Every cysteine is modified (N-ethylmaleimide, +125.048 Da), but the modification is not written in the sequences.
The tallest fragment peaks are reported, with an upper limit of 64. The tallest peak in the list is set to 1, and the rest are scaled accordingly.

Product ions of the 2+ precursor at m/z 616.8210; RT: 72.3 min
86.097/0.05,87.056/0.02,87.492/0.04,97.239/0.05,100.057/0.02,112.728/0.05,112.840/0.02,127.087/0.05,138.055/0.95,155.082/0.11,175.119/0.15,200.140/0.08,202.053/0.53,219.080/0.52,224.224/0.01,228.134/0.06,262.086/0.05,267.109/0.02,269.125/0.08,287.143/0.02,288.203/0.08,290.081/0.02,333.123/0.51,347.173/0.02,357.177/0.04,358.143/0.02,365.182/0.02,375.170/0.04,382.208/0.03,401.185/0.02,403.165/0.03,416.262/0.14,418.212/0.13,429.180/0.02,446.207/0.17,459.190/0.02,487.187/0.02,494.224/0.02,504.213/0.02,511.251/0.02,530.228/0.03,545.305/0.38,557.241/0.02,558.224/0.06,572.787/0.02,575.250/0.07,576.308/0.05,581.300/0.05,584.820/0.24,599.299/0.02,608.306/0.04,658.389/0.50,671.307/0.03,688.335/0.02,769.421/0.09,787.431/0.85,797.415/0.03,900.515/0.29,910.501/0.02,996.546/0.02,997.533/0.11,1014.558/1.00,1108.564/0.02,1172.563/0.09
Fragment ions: 175.119 y1, 288.203 y2, 416.262 y3, 545.305 y4, 658.389 y5, 787.431 y6, 900.515 y7, 1014.558 y8, 581.300 y9(2+), 219.080 b2, 333.123 b3, 446.207 b4, 575.250 b5, 688.335 b6, 769.421 y6-H2O, 996.546 y8-H2O, 997.533 y8-NH3, 572.787 y9-NH3(2+), 155.082 b2-CH4SO, 269.125 b3-CH4SO, 382.208 b4-CH4SO, 429.180 b4-NH3, 511.251 b5-CH4SO, 557.241 b5-H2O, 558.224 b5-NH3, 671.307 b6-NH3, 418.212 a4, 584.820 precursor-CH4SO(2+), 608.306 precursor-NH3(2+), 200.140 int. NL-CO, 228.134 int. NL, 262.086 int. M[Oxidation]N, 357.177 int. NLE, 375.170 int. M[Oxidation]NL, 504.213 int. M[Oxidation]NLE, 86.097 imm L/I, 87.056 imm N
Shortlist:
1) AM[Oxidation]NLEIEQLR	99%
Modified residues: oxidation on M2; Formula: C51H89N15O18S; Mass error: +3.5 ppm; Bonds covered: 9 of 9; Neutral mass: 1231.627 Da; Residues the ladder does not order: none

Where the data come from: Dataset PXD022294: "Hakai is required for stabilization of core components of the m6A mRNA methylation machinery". Sample source (organism): Drosophila melanogaster. Sample details: strain: S2R+; material: cells; silac mix: Hakai knockdown (heavy) vs lacZ control knockdown (light), forward. Digest: trypsin. The fragmentation method was HCD, and the measurements were made on Q Exactive Plus.